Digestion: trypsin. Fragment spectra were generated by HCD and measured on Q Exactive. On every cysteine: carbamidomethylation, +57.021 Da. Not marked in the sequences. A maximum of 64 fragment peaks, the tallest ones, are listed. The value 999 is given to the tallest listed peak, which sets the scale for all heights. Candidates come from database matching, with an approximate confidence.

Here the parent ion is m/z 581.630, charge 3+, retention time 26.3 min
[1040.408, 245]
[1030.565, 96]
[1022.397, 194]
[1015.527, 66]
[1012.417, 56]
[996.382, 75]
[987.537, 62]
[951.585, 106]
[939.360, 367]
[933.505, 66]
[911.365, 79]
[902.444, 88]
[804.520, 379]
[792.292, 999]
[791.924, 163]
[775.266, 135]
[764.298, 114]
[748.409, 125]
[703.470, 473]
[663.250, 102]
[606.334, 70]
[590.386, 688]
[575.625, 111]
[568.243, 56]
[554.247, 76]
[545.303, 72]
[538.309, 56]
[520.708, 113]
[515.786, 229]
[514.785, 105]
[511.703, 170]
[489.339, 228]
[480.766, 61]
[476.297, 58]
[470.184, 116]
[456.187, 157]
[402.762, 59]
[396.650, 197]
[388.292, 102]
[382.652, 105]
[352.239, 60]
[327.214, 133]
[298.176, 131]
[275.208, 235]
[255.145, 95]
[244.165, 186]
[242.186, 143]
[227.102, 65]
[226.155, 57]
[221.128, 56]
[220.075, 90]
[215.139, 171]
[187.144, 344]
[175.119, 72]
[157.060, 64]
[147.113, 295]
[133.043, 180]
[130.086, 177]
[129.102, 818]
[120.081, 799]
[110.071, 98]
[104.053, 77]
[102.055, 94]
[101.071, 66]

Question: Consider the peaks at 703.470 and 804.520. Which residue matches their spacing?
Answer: The gap equals 101.050 and corresponds to threonine (T), which has a residue mass of 101.048.

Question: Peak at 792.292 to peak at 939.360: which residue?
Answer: Observed 147.068, residue mass 147.068, matched to phenylalanine (F).

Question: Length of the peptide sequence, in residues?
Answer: The peptide is 15 residues long.

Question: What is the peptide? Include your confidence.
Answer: CSSRDGEFTLTTLKK (confidence 0.99)

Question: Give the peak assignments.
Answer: {"b7": 792.292, "y1-H2O": 129.102, "immonium F": 120.081, "y5": 590.386, "y6": 703.470, "y7": 804.520, "b8": 939.360, "int(TL-CO)": 187.144, "y1": 147.113, "b9": 1040.408, "y2": 275.208, "y4": 489.339, "b7++": 396.650, "b9-H2O": 1022.397, "a1": 133.043, "y1-NH3": 130.086, "int(TL)": 215.139, "b9-H2O++": 511.703, "y14++": 791.924, "int(LK)": 242.186, "b7-NH3": 775.266, "y13++": 748.409, "b8++": 470.184, "a7": 764.298, "b9++": 520.708, "p-H2O+++": 575.625, "y8": 951.585, "b6": 663.250, "y3": 388.292, "immonium E": 102.055, "a2": 220.075, "a8": 911.365, "y6++": 352.239, "y7++": 402.762, "y8++": 476.297, "a9": 1012.417, "b10-H2O++": 568.243}